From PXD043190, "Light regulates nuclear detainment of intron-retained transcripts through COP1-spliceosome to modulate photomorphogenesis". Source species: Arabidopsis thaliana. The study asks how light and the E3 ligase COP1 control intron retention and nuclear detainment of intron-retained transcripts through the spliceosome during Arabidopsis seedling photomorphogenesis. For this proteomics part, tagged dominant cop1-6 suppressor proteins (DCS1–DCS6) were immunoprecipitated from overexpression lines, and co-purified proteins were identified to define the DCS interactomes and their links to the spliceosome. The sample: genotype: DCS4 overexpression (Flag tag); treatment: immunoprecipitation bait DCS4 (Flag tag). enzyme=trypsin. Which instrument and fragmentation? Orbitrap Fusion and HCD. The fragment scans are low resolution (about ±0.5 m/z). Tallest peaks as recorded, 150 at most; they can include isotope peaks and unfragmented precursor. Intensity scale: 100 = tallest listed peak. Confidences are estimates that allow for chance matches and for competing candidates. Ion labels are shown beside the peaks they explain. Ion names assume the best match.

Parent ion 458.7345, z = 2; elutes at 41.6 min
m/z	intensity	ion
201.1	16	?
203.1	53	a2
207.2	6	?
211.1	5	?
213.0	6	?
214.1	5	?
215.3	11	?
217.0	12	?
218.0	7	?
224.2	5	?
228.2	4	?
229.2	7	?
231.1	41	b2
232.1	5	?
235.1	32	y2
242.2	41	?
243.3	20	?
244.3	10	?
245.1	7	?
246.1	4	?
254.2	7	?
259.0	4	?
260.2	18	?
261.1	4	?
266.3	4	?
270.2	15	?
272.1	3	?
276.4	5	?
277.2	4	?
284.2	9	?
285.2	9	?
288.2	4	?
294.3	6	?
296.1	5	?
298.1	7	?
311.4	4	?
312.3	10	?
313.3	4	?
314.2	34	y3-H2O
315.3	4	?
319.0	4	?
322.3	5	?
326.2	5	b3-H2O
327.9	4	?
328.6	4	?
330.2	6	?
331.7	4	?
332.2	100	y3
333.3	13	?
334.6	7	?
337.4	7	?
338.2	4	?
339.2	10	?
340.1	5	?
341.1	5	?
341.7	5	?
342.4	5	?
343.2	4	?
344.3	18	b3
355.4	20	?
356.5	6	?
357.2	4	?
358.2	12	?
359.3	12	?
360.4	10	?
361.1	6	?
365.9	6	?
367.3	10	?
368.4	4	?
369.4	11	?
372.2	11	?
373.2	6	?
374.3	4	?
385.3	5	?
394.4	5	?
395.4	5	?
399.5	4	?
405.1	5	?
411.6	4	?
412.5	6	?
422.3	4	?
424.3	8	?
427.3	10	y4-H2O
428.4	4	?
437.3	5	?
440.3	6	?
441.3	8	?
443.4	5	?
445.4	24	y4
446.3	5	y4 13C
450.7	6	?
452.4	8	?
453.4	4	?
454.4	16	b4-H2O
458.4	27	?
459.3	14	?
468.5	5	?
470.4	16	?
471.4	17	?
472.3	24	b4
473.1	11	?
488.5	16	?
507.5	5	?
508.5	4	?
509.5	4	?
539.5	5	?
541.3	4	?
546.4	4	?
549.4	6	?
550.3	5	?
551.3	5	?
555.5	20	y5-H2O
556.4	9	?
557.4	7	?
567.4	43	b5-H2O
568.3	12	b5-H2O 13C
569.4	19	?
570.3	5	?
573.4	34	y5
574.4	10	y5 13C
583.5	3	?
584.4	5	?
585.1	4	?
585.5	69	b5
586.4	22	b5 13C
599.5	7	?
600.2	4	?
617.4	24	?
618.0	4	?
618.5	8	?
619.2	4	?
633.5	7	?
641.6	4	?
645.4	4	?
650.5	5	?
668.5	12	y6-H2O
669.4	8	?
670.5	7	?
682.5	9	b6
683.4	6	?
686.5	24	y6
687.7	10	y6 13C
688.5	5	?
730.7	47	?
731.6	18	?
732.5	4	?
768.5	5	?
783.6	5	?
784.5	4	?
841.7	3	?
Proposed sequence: DDLKLPTD (very strong, 98%)
Modified residues: none
Elemental formula: C39H65N9O16
Calculated mass: 915.4549 Da
Precursor error: -0.5 ppm
Explained intensity: 39%
Specificity: one end was not made by the enzyme
Residues the ladder does not order: T7-D8